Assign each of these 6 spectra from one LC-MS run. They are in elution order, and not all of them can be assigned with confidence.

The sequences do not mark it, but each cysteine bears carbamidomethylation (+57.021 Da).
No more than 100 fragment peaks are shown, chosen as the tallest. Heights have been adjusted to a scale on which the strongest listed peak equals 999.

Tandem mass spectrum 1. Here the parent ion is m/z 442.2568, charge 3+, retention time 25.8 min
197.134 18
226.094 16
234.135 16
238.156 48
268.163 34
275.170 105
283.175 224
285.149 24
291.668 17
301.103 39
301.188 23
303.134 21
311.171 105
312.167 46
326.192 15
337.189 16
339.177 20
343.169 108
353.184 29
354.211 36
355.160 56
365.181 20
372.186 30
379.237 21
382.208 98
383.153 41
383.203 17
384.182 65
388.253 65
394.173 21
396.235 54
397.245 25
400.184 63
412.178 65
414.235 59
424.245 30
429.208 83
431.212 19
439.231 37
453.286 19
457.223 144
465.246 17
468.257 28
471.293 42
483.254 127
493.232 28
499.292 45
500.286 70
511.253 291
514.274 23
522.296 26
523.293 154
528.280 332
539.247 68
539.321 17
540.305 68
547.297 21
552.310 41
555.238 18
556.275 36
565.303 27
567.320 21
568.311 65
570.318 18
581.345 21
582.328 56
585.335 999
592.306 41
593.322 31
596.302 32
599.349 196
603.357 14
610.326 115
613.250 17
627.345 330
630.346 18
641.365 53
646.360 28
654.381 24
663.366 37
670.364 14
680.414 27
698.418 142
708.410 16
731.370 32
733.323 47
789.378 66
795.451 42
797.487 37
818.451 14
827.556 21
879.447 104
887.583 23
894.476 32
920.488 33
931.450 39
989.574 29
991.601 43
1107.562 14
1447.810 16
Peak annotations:
y3 +AGK 275.170
y4 +I 388.253
y5 +T(-18.01) 471.293
y6 +N 585.335
y7 +I 698.418
y8 +V 797.487
b4 414.235
b5 +N 528.280
b6 +V 627.345
y5-18 453.286
y6-18 567.320
y6-17 568.311
y7-18 680.414
b5-17 511.253
b6-17 610.326
b9-17 920.488
b11-18(2+) 552.310
a5 500.286
a6 599.349
internal T(-18.01)IA 268.163
internal INT(-18.01) 311.171
internal NT(-18.01)IA 382.208
internal DANV 400.184
internal KDAN 429.208
Candidates:
* VKDANVINT(-18.01)IAGK (90%)
Theoretical neutral mass: 1323.7510 Da | Error: -1.9 ppm | Matched intensity: 53% | Stretches of unproven order: V1-A4, A11-K13

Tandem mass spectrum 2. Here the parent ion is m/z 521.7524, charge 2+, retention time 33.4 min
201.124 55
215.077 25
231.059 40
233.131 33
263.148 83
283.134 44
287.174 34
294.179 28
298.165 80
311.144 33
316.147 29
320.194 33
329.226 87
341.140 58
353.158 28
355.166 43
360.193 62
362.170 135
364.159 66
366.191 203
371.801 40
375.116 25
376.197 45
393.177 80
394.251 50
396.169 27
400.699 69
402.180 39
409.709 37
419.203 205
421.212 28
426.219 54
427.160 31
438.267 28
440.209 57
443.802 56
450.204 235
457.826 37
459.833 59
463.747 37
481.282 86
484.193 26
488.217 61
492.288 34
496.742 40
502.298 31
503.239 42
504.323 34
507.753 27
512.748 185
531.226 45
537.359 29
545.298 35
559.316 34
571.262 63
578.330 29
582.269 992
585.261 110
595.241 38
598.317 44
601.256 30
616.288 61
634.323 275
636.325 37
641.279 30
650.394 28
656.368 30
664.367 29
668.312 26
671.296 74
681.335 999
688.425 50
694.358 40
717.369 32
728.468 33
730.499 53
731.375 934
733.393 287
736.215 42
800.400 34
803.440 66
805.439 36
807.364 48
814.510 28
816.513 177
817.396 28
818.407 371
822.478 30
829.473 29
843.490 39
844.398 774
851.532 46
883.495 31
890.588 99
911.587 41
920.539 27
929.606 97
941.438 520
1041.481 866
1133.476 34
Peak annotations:
y3 +FD(-18.01)R 419.203
y4 +Y 582.269
y5 +V 681.335
y6 +Y 844.398
b3 +TPY 362.170
y3-17 402.180
precursor-18(2+) 512.748
internal PYV 360.193
Candidates:
* TPYVYFD(-18.01)R (85%)
Theoretical neutral mass: 1041.4920 Da | Error: -1.7 ppm | Matched intensity: 31% | Protein's organism: Flavobacterium johnsoniae | Stretches of unproven order: T1-P2, F6-R8

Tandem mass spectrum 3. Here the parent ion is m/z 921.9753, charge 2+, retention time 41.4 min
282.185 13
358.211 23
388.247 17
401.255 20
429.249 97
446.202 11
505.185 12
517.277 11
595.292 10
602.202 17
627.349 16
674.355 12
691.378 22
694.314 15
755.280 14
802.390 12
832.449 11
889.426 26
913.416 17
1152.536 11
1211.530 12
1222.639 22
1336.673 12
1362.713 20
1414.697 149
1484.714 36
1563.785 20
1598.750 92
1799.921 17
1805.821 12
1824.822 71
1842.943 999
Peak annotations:
y6 691.378
y14 1414.697
b3 +APL 282.185
b4 +F 429.249
b6 +PT 627.349
b14 1362.713
y6-17 674.355
a4 401.255
precursor 1842.943
Candidates:
* APLFPTVN(-17.03)GSGQPINYGK (20%)
* APLFPTVNGSGQ(-17.03)PINYGK (10%)

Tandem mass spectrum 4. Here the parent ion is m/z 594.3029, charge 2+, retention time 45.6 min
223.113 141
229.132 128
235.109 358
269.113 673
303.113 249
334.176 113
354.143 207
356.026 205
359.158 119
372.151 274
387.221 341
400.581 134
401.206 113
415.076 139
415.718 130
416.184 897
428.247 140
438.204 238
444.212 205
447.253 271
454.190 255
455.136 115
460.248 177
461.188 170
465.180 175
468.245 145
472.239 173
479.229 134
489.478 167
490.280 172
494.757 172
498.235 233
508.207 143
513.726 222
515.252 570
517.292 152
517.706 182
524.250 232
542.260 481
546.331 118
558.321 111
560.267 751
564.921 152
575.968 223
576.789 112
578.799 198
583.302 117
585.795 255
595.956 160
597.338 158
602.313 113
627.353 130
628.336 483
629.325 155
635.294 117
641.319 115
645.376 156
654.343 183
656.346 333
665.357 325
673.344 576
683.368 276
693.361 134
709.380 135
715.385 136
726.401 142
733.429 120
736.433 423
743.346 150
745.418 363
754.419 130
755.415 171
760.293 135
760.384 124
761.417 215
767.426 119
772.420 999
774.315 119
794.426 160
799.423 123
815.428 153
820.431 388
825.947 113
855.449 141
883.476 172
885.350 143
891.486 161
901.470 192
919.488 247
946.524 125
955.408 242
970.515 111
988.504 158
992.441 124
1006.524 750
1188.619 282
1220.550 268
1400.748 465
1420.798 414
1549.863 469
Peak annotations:
y2 +SY 269.113
y3 +F 416.184
y4 +V 515.252
y5 +L 628.336
y7 +QV 855.449
b6 560.267
b7 +L 673.344
b8 +V 772.420
b9 +F 919.488
b10 +S 1006.524
y6-18 709.380
b6-18 542.260
b8-18 754.419
b9-18 901.470
b10-18 988.504
precursor-17(2+) 585.795
internal VFS 334.176
internal SQVL 428.247
Candidates:
* ASSSQVLVFSY (99%)
Theoretical neutral mass: 1186.5870 Da | Error: +3.6 ppm | Matched intensity: 33% | Stretches of unproven order: A1-S4, Q5-V6

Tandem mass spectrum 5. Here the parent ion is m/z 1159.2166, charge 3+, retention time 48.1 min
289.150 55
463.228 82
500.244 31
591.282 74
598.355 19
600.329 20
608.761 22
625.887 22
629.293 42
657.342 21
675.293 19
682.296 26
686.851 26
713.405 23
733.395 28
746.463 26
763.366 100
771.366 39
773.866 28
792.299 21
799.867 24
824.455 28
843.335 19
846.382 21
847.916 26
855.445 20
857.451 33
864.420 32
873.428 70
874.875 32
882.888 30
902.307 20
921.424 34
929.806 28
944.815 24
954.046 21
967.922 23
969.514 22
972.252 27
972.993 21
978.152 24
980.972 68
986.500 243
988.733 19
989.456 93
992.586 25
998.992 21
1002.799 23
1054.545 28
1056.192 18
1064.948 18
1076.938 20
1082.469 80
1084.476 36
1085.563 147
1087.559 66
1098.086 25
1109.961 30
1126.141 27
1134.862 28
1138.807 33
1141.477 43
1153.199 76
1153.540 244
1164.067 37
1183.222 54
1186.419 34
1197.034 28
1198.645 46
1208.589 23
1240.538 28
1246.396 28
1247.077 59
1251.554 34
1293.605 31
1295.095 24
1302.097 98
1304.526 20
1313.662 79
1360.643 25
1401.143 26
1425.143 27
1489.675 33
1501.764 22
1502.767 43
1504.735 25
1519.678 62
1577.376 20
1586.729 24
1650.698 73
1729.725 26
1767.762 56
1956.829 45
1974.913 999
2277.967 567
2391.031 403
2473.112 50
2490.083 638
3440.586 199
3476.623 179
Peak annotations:
y5 463.228
y6 +Q 591.282
y8 +TA 763.366
y9 +T 864.420
y10 +G 921.424
y13 +TND 1251.554
y17 1650.698
y18(2+) +N 882.888
y20 +PI 1974.913
y23 +DGM 2277.967
y24 +I 2391.031
y25 +V 2490.083
y26(2+) +I 1302.097
b5 500.244
b6 +E 629.293
b8 +ML 873.428
b9 +I 986.500
b10 +V 1085.563
b11 +I 1198.645
b12 +D 1313.662
b14 +GM 1501.764
y25-17 2473.112
y26-17(2+) 1293.605
precursor-18(3+) 1153.199
precursor-17(3+) 1153.540
Candidates:
* IGQSNEMLIVIDGMPINNGNNTNDGTTAQSSGGR (90%)
Theoretical neutral mass: 3474.6104 Da | Error: +5.1 ppm | Matched intensity: 62% | Protein's organism: Flavobacterium johnsoniae | Stretches of unproven order: I1-N5, M7-L8, G13-M14, P15-I16, N18-N21, T22-D24, T27-A28, S30-R34

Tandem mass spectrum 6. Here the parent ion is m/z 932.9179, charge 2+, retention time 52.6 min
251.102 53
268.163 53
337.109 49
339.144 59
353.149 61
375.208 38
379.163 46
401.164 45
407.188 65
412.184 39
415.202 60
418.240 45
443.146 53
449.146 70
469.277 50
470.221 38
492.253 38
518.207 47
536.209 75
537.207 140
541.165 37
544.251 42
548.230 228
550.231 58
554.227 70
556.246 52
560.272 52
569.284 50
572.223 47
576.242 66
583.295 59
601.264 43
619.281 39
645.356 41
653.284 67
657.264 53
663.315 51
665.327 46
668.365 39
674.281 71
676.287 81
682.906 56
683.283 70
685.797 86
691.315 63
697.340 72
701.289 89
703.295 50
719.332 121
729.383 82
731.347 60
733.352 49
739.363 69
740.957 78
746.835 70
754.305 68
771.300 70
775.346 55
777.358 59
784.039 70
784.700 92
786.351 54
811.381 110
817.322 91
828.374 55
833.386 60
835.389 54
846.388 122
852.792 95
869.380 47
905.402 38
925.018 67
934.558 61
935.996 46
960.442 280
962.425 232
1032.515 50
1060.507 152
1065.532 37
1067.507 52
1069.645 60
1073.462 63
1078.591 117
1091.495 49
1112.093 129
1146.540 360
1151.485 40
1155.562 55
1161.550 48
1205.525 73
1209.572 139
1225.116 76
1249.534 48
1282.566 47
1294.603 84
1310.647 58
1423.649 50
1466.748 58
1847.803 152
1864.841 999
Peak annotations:
y3 +HMN 401.164
y4 +F 548.230
y6 +NL 775.346
y7 +A 846.388
y8 +N 960.442
y10 +SV 1146.540
b2 +YS 251.102
b8 905.402
y12-17 1423.649
b5-18 554.227
b6-18 701.289
b10-17 1073.462
precursor 1864.841
Candidates:
* YSSSFFSVNANLFHMN (90%)
Theoretical neutral mass: 1863.8250 Da | Error: -2.0 ppm | Matched intensity: 30% | Protein's organism: Flavobacterium johnsoniae | Stretches of unproven order: Y1-S2, S3-F6, S7-V8, N11-L12, H14-N16

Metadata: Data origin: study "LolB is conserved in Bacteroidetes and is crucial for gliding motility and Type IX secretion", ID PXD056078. The sample derives from Flavobacterium johnsoniae. Outer membrane fractions of Flavobacterium johnsoniae wild type and lolA1 or lolB1 deletion strains grown in rich CYE medium were compared by label-free proteomics. The aim was to see which outer membrane proteins and lipoproteins, especially gliding and Type IX secretion components, depend on LolA1 and LolB1. Proteins were subjected to digestion with trypsin. Instrument: timsTOF Pro.